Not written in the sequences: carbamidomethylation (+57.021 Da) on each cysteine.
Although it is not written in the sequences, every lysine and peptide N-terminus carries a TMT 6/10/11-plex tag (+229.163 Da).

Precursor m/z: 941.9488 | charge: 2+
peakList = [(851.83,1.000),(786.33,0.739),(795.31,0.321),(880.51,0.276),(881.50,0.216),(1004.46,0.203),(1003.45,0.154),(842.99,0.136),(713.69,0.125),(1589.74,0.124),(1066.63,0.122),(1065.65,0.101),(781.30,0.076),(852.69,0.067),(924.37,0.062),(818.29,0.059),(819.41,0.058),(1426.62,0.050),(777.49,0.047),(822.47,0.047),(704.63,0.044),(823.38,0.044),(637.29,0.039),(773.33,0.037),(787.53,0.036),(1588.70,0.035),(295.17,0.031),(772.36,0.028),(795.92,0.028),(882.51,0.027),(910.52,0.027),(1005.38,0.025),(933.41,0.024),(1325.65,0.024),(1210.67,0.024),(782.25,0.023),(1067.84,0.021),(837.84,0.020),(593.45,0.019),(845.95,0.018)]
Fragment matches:
y2 295.17
b3 593.45
b5 781.30
b5 M+1 782.25
y7 818.29
b6 880.51
y9 1003.45
b8 1065.65
b13 1588.70
First choice: SFESTVGQGSDTYIY
P(correct): 85%
Other candidates: other (prob. 15%)
Elemental formula: C81[13C]4H124N17[15N]O30
Monoisotopic mass: 1881.8835 Da
Cleavages seen: 5 of 14
Protein: Cation-dependent mannose-6-phosphate receptor (M6PR, P20645)
Residues: 59-73
Species: Homo sapiens
Specificity: one end was not made by the enzyme

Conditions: organism=Homo sapiens. Experimental condition: fraction: 17. enzyme=trypsin. Setup: Orbitrap Fusion Lumos, CID. MS2 resolution: low (0.5 m/z tolerance).